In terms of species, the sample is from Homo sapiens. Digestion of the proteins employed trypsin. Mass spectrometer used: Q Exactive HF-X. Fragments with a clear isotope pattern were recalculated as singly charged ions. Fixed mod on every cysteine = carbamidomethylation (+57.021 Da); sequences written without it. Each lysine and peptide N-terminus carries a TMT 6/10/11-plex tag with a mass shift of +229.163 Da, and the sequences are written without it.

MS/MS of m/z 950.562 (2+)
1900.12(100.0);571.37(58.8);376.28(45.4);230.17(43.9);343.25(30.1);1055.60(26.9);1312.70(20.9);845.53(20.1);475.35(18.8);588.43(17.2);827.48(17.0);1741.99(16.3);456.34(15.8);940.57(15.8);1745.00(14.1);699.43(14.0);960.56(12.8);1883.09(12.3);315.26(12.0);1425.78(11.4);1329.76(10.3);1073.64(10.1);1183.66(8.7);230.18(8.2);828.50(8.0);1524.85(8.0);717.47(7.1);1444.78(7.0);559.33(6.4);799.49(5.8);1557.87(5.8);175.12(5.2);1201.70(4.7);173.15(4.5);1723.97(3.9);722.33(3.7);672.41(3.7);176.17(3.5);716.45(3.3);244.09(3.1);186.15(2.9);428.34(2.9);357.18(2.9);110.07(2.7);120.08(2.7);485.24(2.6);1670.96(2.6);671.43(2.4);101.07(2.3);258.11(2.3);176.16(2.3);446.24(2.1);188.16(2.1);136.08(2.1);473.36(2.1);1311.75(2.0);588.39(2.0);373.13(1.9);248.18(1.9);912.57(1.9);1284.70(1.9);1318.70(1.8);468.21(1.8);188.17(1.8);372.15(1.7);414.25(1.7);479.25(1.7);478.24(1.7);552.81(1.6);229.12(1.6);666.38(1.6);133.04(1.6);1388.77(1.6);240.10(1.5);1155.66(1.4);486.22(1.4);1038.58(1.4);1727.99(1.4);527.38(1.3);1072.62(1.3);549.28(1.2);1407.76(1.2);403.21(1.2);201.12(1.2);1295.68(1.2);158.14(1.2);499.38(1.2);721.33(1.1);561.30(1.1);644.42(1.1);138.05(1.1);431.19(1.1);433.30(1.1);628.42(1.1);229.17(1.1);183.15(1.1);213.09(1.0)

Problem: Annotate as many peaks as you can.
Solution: 101.07 immonium Q, 201.12 internal LD-28, 229.12 internal LD, 230.17 tag ion, 240.10 internal QE-18, 244.09 internal DQ, 258.11 internal QE, 315.26 a1, 343.25 b1, 357.18 internal LDQ, 372.15 internal DQQ, 373.13 internal DQE, 376.28 y1, 428.34 a2, 456.34 b2, 475.35 y2, 485.24 internal LDQQ, 486.22 internal LDQE, 571.37 b3, 588.43 y3, 671.43 a4, 699.43 b4, 717.47 y4, 799.49 a5, 827.48 b5, 828.50 y5-17, 845.53 y5, 912.57 a6, 940.57 b6, 960.56 y6, 1038.58 b7-17, 1055.60 b7, 1073.64 y7, 1155.66 a8, 1183.66 b8, 1201.70 y8, 1284.70 a9, 1295.68 b9-17, 1311.75 y9-18, 1312.70 b9, 1329.76 y9, 1407.76 b10-18, 1425.78 b10, 1444.78 y10, 1524.85 b11, 1557.87 y11, 1900.12 precursor

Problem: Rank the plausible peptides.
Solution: LLDQQLDQELVK (confidence 0.99)

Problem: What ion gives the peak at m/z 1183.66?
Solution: The peak at m/z 1183.66 is assigned to b8, which represents the first 8 residues (LLDQQLDQ), charge 1+.

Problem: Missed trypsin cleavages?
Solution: Count: 0.